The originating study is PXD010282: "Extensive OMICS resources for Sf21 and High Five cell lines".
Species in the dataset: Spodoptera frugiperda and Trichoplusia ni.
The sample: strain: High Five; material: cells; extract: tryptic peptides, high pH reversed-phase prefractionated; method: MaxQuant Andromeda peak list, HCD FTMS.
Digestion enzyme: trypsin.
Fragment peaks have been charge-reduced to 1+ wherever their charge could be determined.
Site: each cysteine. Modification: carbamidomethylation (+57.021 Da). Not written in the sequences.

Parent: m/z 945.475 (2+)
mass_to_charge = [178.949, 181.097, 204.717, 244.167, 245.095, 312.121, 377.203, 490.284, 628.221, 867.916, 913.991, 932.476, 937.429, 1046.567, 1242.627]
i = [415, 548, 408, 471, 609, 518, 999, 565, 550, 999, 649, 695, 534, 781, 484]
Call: M(ox)PTQEELLEEALITEK
Conf.: 90%
Share of listed intensity explained: 37% | Measured neutral mass: 1888.935 Da
Interpreted peaks:
377.203 → y3
932.476 → y8
245.095 → b2
490.284 → y4
181.097 → b2-CH4SO